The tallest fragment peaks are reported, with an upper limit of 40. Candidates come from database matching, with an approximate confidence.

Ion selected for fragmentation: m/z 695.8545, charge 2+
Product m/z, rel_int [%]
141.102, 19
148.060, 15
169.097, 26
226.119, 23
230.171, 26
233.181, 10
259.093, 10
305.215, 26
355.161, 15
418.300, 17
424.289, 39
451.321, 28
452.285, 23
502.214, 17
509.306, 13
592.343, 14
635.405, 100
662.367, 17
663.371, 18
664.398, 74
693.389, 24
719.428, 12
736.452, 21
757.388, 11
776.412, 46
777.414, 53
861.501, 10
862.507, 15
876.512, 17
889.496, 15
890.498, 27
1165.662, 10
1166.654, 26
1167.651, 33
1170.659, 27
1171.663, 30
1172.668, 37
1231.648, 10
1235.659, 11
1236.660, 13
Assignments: 148.060 (y1 +E); 502.214 (y5); 418.300 (b1 +[+304.2071]-I); 662.367 (b3 +ED); 776.412 (b4 +N); 889.496 (b5 +L); 259.093 (y2-H2O); 861.501 (a5); 305.215 (intact tag)
Peptide matches:
1. [+304.2071]-IEDNLPAGEE (prob. 90%)
Modifications: a TMTpro tag on the N-terminus
Calculated mass: 1389.6948 Da
Precursor mass error: -0.3 ppm
Backbone bonds with an ion: 5 of 9
Protein: Trafficking protein particle complex subunit 3 (TRAPPC3, O43617)
Measured neutral mass: 1389.694 Da

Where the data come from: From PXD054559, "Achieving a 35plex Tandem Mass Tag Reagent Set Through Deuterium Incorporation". Sample organism: Homo sapiens. Conditions of this sample: material: cells. The digesting enzyme was trypsin. The technique used to fragment the peptides was HCD.